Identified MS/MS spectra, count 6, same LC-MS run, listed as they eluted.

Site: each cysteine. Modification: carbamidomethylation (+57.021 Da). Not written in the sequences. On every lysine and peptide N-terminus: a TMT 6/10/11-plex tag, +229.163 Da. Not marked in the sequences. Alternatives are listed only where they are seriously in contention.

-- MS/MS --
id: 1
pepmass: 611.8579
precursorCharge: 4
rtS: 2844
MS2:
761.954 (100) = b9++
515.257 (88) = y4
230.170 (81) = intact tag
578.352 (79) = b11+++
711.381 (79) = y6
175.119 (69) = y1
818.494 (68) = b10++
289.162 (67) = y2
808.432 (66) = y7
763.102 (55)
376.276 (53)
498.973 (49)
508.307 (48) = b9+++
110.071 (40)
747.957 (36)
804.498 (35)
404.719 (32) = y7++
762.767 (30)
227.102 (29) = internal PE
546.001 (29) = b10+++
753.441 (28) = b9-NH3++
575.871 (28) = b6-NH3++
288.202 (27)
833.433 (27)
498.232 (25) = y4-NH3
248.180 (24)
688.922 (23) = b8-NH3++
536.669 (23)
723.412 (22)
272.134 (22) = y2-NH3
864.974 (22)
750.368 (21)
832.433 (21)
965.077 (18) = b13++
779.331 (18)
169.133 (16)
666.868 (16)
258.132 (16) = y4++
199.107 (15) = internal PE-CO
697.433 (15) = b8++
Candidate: EKPVVRPEEIPPVPENR as its M+1 isotope
How sure: strong, 90%
Calculated monoisotopic mass: 2442.4000 Da

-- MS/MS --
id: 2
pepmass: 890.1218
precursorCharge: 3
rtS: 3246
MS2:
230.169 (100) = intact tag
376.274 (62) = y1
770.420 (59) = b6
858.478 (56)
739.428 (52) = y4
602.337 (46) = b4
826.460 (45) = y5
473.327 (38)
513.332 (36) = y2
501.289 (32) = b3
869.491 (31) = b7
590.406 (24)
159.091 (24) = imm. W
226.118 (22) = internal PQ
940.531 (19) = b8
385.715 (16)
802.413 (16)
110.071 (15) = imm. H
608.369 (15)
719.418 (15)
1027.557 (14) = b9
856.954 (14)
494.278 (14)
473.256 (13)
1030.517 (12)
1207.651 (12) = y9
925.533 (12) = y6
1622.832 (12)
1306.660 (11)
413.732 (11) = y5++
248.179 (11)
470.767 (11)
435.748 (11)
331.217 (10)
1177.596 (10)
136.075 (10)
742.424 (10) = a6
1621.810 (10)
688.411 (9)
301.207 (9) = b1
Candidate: AAETPAVASCWSGPQVSPEHK as its M+1 isotope
How sure: very strong, 98%
Calculated monoisotopic mass: 2666.3528 Da

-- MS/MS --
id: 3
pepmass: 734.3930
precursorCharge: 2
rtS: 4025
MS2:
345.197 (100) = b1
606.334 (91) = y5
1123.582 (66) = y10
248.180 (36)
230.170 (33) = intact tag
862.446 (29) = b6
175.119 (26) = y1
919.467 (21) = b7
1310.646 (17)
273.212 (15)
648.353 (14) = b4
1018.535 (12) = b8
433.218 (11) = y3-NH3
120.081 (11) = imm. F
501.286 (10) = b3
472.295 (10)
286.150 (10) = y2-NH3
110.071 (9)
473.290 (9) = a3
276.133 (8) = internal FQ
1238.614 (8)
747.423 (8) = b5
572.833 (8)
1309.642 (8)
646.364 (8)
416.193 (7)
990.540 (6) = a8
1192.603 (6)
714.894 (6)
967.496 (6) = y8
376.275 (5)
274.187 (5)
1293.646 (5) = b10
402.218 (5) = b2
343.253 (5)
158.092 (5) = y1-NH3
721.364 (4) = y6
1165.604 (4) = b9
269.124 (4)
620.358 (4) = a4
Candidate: N[Deamidated]GVFVDGVFQR
How sure: very strong, 99%
Calculated monoisotopic mass: 1466.7721 Da

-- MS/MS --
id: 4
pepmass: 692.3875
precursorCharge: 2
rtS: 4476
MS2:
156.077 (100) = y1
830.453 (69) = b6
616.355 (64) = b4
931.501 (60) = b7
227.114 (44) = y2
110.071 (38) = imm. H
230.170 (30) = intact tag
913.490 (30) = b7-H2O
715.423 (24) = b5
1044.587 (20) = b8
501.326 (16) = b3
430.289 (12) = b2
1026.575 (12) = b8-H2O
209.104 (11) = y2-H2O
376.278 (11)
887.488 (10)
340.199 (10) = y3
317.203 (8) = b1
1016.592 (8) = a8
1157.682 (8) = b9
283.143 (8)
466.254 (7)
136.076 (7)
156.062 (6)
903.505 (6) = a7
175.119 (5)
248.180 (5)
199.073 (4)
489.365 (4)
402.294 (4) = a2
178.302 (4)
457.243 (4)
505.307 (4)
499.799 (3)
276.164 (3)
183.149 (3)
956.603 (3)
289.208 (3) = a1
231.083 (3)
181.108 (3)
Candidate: SLADVDTILAH
How sure: very strong, 99%
Calculated monoisotopic mass: 1382.7608 Da

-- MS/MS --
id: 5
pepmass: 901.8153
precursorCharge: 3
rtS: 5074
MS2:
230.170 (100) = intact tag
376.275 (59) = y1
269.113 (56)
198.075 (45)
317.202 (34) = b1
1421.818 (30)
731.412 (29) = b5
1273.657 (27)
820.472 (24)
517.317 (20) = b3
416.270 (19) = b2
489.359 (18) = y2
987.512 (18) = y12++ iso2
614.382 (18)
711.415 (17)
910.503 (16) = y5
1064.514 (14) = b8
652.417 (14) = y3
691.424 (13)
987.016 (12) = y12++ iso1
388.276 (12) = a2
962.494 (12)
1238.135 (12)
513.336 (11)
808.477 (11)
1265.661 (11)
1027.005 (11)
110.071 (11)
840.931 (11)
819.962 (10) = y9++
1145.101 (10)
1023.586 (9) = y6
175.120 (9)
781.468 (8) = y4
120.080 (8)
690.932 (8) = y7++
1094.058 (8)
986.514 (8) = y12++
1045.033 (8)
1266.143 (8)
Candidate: SVTVDSMDEEKIEEYLK as its M+1 isotope
How sure: very strong, 99%
Calculated monoisotopic mass: 2701.4340 Da

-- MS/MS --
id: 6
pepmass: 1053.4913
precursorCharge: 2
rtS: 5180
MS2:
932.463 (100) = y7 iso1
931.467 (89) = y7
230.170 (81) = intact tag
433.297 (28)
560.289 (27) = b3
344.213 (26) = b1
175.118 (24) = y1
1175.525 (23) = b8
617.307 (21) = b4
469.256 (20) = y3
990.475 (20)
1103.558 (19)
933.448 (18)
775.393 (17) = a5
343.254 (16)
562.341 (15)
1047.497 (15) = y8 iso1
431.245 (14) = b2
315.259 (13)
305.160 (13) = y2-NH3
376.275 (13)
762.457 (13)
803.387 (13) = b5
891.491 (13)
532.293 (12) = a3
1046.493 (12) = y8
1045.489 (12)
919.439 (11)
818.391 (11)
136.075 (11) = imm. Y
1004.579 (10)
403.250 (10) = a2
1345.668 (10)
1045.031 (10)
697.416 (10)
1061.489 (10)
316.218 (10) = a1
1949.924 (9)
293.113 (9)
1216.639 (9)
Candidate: NSEGWEQN[Deamidated]GLYEFFR
How sure: very strong, 99%
Calculated monoisotopic mass: 2104.9693 Da

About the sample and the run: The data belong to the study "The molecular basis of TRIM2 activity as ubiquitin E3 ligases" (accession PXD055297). Species listed for the study: Homo sapiens and Mus musculus. The study identifies ubiquitination substrates of the E3 ligase TRIM2 with ubiquitin-specific proximity labelling and TMT proteomics in transfected HEK293-T cells, maps TMEM106B ubiquitination sites and interactors, and profiles the full proteome of wild type versus TRIM2/TRIM3 double knockout mouse stem cell-derived neurons. Sample conditions: method: TMT isobaric labelling, high pH reversed-phase fractionation, nanoLC-MS/MS DDA; fraction: fraction 10. Digested with trypsin. How were the ions fragmented? By HCD.